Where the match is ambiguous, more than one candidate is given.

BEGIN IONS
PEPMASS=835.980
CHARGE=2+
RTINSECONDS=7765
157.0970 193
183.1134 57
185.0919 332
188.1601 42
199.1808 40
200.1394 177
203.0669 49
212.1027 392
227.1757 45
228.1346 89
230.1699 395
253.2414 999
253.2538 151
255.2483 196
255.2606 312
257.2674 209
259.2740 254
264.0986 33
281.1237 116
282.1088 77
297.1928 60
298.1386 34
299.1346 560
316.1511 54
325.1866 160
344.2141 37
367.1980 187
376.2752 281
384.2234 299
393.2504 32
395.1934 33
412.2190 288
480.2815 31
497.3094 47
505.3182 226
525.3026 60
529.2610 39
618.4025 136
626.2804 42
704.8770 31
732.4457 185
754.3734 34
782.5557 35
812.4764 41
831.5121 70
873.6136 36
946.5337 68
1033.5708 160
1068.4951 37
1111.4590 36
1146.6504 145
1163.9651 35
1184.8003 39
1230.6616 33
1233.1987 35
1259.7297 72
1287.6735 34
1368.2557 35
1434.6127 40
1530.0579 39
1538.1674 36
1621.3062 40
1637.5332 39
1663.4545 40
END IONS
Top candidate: SPNIILSDVNIEK(+229.16) - secure
Formula: C71[13C]4H128N17[15N]O24; Calculated monoisotopic mass: 1669.9453 Da; Explained intensity: 49%; Backbone bonds with an ion: 11 of 12; Protein match: aldehyde dehydrogenase (NAD(+)) (MGAL_10B044664, A0A8B6CHV9); Protein's organism: Mytilus galloprovincialis; Observed mass: 1669.945 Da
Fragment annotation:
| m/z | ion |
|---|---|
| 376.28 | y1 |
| 505.32 | y2 |
| 618.40 | y3 |
| 732.45 | y4 |
| 831.51 | y5 |
| 946.53 | y6 |
| 1033.57 | y7 |
| 1146.65 | y8 |
| 1259.73 | y9 |
| 185.09 | b2 |
| 299.13 | b3 |
| 412.22 | b4 |
| 525.30 | b5 |
| 281.12 | b3-H2O |
| 282.11 | b3-NH3 |
| 395.19 | b4-NH3 |
| 157.10 | a2 |
| 384.22 | a4 |
| 497.31 | a5 |
| 298.14 | internal LSD-H2O |
| 316.15 | internal LSD |
| 325.19 | internal PNI |
| 230.17 | cleaved tag |

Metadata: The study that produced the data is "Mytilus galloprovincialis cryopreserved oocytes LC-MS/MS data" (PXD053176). Sample species: Mytilus galloprovincialis. The study tests how two cryoprotectants, dimethyl sulfoxide and ethylene glycol, affect Mediterranean mussel oocytes, either alone with flash freezing or followed by monitored slow freezing, against seawater controls. Oocytes from four females were split into five treatments. The 20 samples were TMT-labelled and pooled, so each run holds a mix of conditions. Conditions of this sample: material: oocytes; multiplexed conditions: seawater control, DMSO 1.5 M, ethylene glycol 1.5 M, each cryoprotectant with flash freezing or monitored slow freezing; fraction: 3. The proteins were cleaved with trypsin. Acquired on LTQ Orbitrap Elite.